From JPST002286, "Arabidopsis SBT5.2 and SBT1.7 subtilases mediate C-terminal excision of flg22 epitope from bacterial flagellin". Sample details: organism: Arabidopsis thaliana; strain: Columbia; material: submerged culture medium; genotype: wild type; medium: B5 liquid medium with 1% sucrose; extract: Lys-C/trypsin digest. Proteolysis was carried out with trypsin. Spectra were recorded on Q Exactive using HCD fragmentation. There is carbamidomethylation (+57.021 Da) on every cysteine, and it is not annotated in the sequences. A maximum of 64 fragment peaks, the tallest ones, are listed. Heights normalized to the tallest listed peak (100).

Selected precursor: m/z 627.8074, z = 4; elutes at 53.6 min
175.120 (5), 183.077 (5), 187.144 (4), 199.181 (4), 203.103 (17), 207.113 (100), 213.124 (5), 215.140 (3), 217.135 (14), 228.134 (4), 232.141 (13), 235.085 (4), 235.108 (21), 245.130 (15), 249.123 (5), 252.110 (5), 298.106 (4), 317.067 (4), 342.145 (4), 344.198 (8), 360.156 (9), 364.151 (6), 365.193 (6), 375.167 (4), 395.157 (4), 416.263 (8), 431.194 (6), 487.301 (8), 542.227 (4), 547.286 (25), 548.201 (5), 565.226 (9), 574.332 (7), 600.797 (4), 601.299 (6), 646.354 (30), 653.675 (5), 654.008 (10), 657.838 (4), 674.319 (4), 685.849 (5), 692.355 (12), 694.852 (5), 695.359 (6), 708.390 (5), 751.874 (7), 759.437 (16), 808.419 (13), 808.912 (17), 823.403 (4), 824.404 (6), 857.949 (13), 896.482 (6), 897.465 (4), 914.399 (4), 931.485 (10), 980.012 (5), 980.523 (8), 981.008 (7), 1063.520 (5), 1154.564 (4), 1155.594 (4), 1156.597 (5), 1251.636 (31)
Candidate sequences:
* SFEADPFVINHPEEHLVSVEGR: 0.99
Modifications: none
Mass error: -3.0 ppm
Intensity explained: 65%
Backbone bonds with an ion: 14 of 21
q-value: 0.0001
Peak assignments:
* 175.12 = y1
* 232.14 = y2
* 547.29 = y5
* 646.35 = y6
* 759.44 = y7
* 1251.64 = y11
* 694.85 = y12++
* 751.87 = y13++
* 808.42 = y14++
* 857.95 = y15++
* 931.49 = y16++
* 980.01 = y17++
* 653.68 = y17+++
* 235.11 = b2
* 364.15 = b3
* 685.85 = y12-H2O++
* 207.11 = a2
* 217.14 = int PF-CO
* 228.13 = int IN
* 245.13 = int PF
* 252.11 = int NH
* 344.20 = int PFV
* 360.16 = int DPF
* 365.19 = int INH
* 431.19 = int ADPF
* 708.39 = int PFVINH
* 654.01 = y17+++ isotope
* 695.36 = y12++ isotope